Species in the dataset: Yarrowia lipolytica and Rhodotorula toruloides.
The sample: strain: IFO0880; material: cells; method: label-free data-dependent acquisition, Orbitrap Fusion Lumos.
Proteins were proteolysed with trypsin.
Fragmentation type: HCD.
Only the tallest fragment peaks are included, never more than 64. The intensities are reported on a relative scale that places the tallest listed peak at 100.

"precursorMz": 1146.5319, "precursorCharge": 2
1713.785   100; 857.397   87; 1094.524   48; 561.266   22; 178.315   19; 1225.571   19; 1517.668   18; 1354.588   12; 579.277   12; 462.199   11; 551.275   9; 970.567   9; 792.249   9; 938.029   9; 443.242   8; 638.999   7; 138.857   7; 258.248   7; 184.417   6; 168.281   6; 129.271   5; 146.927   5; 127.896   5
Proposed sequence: ATYSGVPVYEMPC[Nethylmaleimide]HGVAVMR - 90%
Chemical formula: C101H154N26O29S3
Calculated monoisotopic mass: 2291.0537 Da
Mass error: -1.9 ppm
Share of listed intensity explained: 75%
Bonds covered: 5 of 19
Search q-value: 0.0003
Marked peaks:
1094.524  y9
1225.571  y10
1354.588  y11
1517.668  y12
1713.785  y14
857.397  y14^2+
579.277  b6
462.199  b5-H2O
561.266  b6-H2O